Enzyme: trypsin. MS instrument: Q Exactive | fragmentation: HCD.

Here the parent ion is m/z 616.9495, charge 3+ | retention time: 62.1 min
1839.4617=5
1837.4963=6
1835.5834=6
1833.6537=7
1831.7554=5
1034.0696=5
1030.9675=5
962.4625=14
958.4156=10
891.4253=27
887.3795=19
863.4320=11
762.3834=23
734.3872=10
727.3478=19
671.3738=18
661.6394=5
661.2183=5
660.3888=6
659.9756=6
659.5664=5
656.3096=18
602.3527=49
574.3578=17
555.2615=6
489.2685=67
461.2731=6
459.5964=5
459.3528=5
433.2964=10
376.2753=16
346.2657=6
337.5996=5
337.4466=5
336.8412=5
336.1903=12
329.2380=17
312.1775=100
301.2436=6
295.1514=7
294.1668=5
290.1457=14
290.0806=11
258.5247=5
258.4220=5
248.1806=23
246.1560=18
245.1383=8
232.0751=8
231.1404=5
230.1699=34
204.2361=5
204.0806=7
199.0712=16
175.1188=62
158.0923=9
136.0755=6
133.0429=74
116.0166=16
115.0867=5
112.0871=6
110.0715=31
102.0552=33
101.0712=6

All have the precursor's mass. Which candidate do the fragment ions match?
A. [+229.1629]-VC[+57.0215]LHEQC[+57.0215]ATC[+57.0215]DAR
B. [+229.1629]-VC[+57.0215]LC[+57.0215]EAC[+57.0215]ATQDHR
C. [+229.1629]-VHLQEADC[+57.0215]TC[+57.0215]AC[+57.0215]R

Choose B, [+229.1629]-VC[+57.0215]LC[+57.0215]EAC[+57.0215]ATQDHR. Matched b and y fragment ions: 5 for A, 13 for B and 2 for C.

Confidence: 0.99
Annotation:
101.0712 imm(Q)
102.0552 imm(E)
110.0715 imm(H)
112.0871 imm(R-NH3)
133.0429 imm(C(cam))
158.0923 y1-NH3
175.1188 y1
204.0806 int(AC[+57.0215]-CO)
230.1699 whole tag
232.0751 int(AC[+57.0215])
290.0806 int(C[+57.0215]E)
294.1668 y2-H2O
295.1514 y2-NH3
301.2436 a1
312.1775 y2
329.2380 b1
461.2731 a2
489.2685 b2
555.2615 y4
574.3578 a3
602.3527 b3
656.3096 y5
727.3478 y6
734.3872 a4
762.3834 b4
863.4320 a5
887.3795 y7
891.4253 b5
958.4156 y8
962.4625 b6